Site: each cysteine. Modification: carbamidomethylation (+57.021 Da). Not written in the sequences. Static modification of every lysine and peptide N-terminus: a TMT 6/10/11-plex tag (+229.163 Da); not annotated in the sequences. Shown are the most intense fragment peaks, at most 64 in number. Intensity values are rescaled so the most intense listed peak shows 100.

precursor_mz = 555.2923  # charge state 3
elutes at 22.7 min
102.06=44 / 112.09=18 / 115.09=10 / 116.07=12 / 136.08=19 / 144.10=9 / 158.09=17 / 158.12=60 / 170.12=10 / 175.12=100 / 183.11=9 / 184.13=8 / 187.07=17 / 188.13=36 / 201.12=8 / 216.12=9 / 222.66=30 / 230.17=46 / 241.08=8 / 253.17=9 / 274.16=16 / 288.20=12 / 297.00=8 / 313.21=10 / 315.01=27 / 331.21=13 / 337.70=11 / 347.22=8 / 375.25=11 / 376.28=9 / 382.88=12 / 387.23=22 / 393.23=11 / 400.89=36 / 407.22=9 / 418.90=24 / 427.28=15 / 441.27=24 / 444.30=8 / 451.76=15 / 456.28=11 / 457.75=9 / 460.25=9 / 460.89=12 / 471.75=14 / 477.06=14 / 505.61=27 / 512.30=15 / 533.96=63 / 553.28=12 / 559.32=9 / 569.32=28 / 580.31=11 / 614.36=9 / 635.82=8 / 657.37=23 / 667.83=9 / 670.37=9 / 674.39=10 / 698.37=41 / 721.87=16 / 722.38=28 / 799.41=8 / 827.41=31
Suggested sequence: M[Oxidation]QAGEEVTELRR
ID confidence: more likely than not
Neutral mass: 1662.855 Da
Assignments: 102.06 [Imm-E], 112.09 [Imm-R-NH3], 158.09 [y1-NH3], 175.12 [y1], 222.66 [y3²⁺], 230.17 [whole tag], 313.21 [y2-H2O], 337.70 [y5²⁺], 387.23 [y6²⁺], 427.28 [y3-NH3], 441.27 [b2-CH4SO], 444.30 [y3], 451.76 [y7²⁺], 512.30 [b3-CH4SO], 533.96 [parent-CH4SO³⁺], 569.32 [b4-CH4SO], 580.31 [y10²⁺], 635.82 [y11-NH3²⁺], 657.37 [y5-NH3], 674.39 [y5], 698.37 [b5-CH4SO], 827.41 [b6-CH4SO]

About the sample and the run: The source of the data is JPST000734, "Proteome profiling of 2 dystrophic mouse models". Sampled organism(s): Mus musculus. The sample: strain: C57BL/6 background; material: tibialis anterior muscle; health: mixed: healthy and Duchenne muscular dystrophy models; multiplexed genotypes: wild type, mdx, mdx52 (3 mice each); fraction: IEF fraction 67. The peptides result from digestion with trypsin. Instrument: Q Exactive; fragmentation: HCD.